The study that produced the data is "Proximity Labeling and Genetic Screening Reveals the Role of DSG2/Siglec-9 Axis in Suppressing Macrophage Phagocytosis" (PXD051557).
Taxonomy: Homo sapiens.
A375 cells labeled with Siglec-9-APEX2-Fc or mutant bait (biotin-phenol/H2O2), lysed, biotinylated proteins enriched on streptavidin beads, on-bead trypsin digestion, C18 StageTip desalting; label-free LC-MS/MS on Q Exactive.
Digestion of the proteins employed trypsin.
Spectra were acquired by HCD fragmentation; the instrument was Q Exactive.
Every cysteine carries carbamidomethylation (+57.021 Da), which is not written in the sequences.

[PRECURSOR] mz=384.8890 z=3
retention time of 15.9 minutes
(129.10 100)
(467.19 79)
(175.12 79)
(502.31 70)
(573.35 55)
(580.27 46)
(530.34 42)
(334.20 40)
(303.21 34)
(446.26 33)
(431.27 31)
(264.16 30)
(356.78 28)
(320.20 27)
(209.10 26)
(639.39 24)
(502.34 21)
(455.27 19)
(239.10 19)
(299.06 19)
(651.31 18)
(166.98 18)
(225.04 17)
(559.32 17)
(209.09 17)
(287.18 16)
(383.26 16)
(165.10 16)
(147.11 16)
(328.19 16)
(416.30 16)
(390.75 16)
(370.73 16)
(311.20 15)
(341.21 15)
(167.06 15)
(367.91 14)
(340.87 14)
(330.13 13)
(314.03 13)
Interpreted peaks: 175.12 y(1) +R, 303.21 y(2) +K, 416.30 y(3) +I, 530.34 y(4) +N, 334.20 y(5)^2+ +H, 390.75 y(6)^2+ +L, 455.27 y(7)^2+ +E, 446.26 y(7)-H2O^2+
ID: DKELHNIKR
Estimated confidence: very high
Next best: none found
PTMs: none
Precursor error: +3.5 ppm
Matched intensity: 24%
Bond coverage: 7 of 8
Protein match: Serine/Arginine-related protein 53 (RSRC1, Q96IZ7)
Taxon: Homo sapiens
Precursor neutral mass: 1151.645 Da